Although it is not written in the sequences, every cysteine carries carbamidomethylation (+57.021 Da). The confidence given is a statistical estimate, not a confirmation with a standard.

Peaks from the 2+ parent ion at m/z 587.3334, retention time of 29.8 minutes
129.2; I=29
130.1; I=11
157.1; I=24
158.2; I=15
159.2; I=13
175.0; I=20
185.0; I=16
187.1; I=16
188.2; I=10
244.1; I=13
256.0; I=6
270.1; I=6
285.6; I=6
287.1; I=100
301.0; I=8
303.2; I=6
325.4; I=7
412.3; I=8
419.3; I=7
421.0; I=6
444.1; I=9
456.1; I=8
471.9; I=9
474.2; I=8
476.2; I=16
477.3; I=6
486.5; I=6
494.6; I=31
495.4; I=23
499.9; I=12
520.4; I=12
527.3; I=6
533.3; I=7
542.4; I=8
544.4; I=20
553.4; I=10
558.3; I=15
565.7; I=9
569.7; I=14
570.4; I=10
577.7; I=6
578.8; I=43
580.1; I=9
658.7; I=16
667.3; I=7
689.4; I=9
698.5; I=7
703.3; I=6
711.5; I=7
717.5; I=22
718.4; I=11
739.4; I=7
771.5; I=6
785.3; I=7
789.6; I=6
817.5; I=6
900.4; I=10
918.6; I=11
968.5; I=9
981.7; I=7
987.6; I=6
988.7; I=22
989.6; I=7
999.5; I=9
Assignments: p-H2O^2 = 578.8, y1-H2O = 157.1, y1 = 175.0, y4 = 476.2, y8 = 918.6, y8-H2O = 900.4, b9 = 999.5, b4 = 456.1, b6 = 698.5, b9-H2O = 981.7, b7 = 785.3, y4+i = 477.3, y7 = 789.6, y7-H2O = 771.5, b2 = 256.0, y5^2 = 303.2
Leading candidate: VREALESLTR
Confidence: 0.99
Other candidates: none in contention
Modifications: none; Precursor mass error: +0.8 ppm; Matched intensity: 23%; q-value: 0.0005; Source protein: Arginine--tRNA ligase (argS, A9W7L3); Residues: 11-20; Taxon: Methylorubrum extorquens

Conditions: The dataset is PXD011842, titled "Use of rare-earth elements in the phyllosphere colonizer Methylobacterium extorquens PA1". Sampled organism(s): Methylorubrum extorquens PA1. The sample: strain: PA1; material: bacterial cells. The enzyme used for digestion was trypsin. Spectra from Orbitrap Fusion, fragmentation method HCD. Fragment masses are of low resolution, good to about 0.5 m/z.